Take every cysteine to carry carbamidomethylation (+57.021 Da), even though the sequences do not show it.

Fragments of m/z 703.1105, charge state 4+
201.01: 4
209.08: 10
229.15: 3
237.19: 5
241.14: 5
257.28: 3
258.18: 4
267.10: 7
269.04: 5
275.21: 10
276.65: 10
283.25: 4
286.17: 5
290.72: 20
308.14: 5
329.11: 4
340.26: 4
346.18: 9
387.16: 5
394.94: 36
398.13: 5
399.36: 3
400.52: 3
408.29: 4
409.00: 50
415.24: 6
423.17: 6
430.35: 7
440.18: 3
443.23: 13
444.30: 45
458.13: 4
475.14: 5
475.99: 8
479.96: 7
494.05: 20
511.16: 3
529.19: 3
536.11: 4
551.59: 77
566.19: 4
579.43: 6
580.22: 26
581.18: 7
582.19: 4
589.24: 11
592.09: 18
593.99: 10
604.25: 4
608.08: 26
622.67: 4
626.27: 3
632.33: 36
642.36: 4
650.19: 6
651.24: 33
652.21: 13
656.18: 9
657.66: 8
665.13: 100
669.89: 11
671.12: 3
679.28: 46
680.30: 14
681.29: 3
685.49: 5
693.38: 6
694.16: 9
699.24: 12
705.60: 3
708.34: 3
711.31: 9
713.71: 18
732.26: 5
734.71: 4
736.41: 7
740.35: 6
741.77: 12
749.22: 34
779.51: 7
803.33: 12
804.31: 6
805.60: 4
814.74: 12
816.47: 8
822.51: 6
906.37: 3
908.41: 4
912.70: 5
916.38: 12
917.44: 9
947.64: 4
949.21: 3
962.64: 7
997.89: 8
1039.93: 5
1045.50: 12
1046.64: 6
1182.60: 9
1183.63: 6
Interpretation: RTNAHVHAVDINPAMHEIAQEEAKK
Confidence in the match: secure
Alternative assignments: nothing close
Modified residues: none; Precursor mass error: +1.4 ppm; Matched intensity: 60%; Bonds covered: 18 of 24
Identified fragments:
275.21 y2
290.72 b5 2+
329.11 y3-NH3
346.18 y3
409.00 b7 2+
443.23 b4
444.30 b8 2+
475.14 y4
551.59 b10 2+
580.22 b5
581.18 b5 M+1
589.24 b16 3+
604.25 y5
608.08 b11 2+
632.33 b17 3+
665.13 b12 2+
669.89 b18 3+
679.28 b6
680.30 b6 M+1
711.31 y19 3+
713.71 b13 2+
741.77 y13 2+
749.22 b14 2+
803.33 y7
804.31 y7 M+1
814.74 b15 2+
916.38 y8
997.89 y18 2+
1045.50 y9
1046.64 y9 M+1
1182.60 y10
1183.63 y10 M+1

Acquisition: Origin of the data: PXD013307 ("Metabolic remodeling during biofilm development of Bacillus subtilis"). The sample comes from Bacillus subtilis subsp. subtilis NCIB 3610 = ATCC 6051 = DSM 10. Proteolysis: trypsin. The experiment used HCD for fragmentation. MS2 resolution: low (0.5 m/z tolerance).